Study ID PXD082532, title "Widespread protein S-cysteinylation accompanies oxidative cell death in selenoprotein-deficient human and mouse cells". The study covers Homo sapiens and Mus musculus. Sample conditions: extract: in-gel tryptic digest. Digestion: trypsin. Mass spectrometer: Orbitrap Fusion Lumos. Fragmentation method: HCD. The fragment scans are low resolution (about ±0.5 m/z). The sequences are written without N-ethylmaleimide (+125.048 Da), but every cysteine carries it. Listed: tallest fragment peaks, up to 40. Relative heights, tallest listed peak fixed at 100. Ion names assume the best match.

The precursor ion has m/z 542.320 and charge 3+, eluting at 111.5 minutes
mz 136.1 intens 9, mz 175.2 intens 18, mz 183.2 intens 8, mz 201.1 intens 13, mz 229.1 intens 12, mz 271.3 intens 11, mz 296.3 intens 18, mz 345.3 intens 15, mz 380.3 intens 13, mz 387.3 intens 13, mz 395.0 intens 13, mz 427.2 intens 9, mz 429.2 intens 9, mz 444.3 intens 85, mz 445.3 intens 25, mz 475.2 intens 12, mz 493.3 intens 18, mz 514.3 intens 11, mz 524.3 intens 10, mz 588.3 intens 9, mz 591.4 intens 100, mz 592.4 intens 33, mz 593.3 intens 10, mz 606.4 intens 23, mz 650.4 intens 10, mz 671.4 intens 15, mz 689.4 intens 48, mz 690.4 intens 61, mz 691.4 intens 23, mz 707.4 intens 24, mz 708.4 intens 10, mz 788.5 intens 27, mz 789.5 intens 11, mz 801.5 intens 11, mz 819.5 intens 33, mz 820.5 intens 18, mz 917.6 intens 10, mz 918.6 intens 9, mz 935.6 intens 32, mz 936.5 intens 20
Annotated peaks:
ion	m/z
y1	175.2
y5^2+	296.3
b3	380.3
y3	387.3
b7-H2O^2+	395.0
y4	444.3
y4 isotope	445.3
b4-H2O	475.2
b4	493.3
b5-H2O	588.3
y5	591.4
y5 isotope	592.4
b5	606.4
b6-H2O	689.4
y6	690.4
y6 isotope	691.4
b6	707.4
b6 isotope	708.4
b7-H2O	788.5
b7-H2O isotope	789.5
y7-H2O	801.5
y7	819.5
y7 isotope	820.5
b8-H2O	917.6
b8	935.6
b8 isotope	936.5
Putative peptide: [Acetyl]-VHTLLTVEVFGVIR
ID confidence: very likely, 85%
Modifications: acetylation on the N-terminus | Elemental formula: C76H125N19O20 | Bonds covered: 10 of 13 | Order not shown by the fragments: V1-T3, V12-I13